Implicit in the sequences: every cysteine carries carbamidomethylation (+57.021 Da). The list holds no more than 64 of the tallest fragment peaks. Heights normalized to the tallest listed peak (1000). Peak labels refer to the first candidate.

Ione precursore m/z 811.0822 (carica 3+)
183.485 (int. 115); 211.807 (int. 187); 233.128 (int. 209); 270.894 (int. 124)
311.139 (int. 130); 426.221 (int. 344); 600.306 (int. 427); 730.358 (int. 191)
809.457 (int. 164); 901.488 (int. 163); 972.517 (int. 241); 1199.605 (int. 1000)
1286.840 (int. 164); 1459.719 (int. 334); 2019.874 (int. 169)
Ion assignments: 1199.605 y11 | 600.306 y11^2 | 426.221 y4 | 1459.719 y13 | 972.517 b8 | 730.358 y13^2 | 809.457 b7 | 311.139 int(YF)
Peptide: KYFVTVAYPYPNSPQHIGHGR, 0.90
Mods: none | Measured neutral mass: 2430.225 Da | Order not fixed by the main ion series: K1-A7, P9-Y10, P11-I17, G18-R21

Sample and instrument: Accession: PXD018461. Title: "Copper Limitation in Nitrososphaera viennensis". The biological source of the sample is Nitrososphaera viennensis EN76. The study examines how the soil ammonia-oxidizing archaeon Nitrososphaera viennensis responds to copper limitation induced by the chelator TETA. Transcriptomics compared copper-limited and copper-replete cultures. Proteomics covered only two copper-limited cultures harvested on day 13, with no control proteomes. Conditions of this sample: strain: EN76; material: cells; treatment: copper limitation (TETA chelator); time: 13 days; extract: TRIzol protein extract. The proteins were cleaved with trypsin. Acquisition instrument: Q Exactive Plus. Fragment m/z values are singly charged equivalents where a charge could be assigned, and as recorded otherwise.